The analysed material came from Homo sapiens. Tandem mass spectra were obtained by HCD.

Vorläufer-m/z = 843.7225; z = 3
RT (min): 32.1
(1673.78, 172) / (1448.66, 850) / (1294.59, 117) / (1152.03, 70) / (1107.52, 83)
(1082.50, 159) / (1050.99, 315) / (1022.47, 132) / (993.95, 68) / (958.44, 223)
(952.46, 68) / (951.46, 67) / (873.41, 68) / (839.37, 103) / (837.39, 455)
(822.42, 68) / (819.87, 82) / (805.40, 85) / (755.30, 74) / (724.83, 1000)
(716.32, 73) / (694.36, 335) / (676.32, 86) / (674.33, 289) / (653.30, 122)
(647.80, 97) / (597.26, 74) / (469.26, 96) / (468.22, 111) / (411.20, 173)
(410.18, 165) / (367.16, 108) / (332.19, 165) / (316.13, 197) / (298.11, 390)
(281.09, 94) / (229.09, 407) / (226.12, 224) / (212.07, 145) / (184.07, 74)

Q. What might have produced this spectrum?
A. NNSLGGAGGGAPQPGPDMEQPQHGGAK (confidence 0.99)

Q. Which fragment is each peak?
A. y4 = 332.19, y5 = 469.26, y7 = 694.36, y8 = 822.42, y9 = 951.46, y10 = 1082.50, y12 = 1294.59, y12^2 = 647.80, y14 = 1448.66, y14^2 = 724.83, y16 = 1673.78, y16^2 = 837.39, y20^2 = 958.44, y21^2 = 993.95, y22^2 = 1022.47, y23^2 = 1050.99, y24^2 = 1107.52, b2 = 229.09, b3 = 316.13, y8-17 = 805.40, y14-17^2 = 716.32, b2-17 = 212.07, b3-18 = 298.11, b4-18 = 411.20, b5-18 = 468.22, b7-17 = 597.26, b8-18 = 653.30, b11-17 = 839.37, int. PQ = 226.12, int. PGPD = 367.16, y9 isotope = 952.46

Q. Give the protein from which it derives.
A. AT-rich interactive domain-containing protein 1B (ARID1B, Q8NFD5), residues 220 to 246.

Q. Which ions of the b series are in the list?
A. b2 and b3.